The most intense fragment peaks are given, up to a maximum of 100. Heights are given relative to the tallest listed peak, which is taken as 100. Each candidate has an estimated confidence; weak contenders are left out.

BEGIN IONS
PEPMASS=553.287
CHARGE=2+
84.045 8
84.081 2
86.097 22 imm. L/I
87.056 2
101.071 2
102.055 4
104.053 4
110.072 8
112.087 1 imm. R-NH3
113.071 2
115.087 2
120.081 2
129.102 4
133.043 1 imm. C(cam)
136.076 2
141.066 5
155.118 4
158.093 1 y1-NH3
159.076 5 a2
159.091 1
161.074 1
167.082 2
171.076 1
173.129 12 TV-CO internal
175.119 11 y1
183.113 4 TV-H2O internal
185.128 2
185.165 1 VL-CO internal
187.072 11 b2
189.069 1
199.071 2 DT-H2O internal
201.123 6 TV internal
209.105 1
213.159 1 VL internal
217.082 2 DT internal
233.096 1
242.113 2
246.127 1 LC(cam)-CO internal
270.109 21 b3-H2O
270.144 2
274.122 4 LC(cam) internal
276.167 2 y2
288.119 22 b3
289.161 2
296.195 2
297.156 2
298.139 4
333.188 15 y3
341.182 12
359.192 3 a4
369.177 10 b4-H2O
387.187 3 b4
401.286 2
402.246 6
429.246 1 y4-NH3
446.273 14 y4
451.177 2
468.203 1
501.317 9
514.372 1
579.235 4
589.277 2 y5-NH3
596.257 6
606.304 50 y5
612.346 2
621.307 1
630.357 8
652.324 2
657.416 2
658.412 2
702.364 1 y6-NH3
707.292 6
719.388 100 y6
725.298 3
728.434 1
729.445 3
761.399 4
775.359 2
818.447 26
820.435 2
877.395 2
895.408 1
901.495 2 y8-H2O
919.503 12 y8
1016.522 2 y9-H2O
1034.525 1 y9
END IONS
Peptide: ADTVLC(cam)IGTR (50%) or ADTVIC(cam)IGTR (50%)

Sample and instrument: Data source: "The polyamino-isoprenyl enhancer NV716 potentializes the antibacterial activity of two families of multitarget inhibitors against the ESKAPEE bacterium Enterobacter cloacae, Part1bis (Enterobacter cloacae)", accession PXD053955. The sample under study is from Enterobacter cloacae. The sample: strain: ATCC 23355; material: cell lysate; extract: streptavidin enrichment of click-labelled proteins. The peptides come from proteins digested with trypsin. Spectra from Q Exactive Plus. Fragments with a clear isotope pattern were recalculated as singly charged ions.